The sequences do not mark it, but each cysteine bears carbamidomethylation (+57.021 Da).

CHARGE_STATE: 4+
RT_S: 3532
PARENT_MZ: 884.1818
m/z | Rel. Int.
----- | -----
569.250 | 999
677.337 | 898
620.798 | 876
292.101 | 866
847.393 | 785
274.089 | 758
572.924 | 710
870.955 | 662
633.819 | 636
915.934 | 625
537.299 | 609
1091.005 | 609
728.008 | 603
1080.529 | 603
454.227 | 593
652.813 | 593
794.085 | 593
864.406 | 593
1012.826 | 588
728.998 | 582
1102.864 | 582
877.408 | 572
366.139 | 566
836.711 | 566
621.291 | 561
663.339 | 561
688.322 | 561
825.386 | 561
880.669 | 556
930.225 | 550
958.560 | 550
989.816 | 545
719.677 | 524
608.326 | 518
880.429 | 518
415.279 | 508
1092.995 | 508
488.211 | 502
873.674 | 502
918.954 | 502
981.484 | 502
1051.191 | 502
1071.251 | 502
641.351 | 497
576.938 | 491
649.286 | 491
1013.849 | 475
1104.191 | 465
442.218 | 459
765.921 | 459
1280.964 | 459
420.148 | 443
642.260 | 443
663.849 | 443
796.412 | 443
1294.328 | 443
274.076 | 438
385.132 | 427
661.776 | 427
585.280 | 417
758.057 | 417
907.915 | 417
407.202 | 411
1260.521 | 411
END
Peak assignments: none made
Possible peptides: unknown
Neutral mass: 3532.698 Da

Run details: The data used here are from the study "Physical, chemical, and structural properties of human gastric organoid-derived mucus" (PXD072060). Species in the dataset: Homo sapiens and Sus scrofa domesticus. Recorded for this sample: material: bioengineered gastric mucus (organoid air-liquid interface monolayer); strain: gastric organoid. Protease used: trypsin. Run on Bruker Daltonics timsTOF series.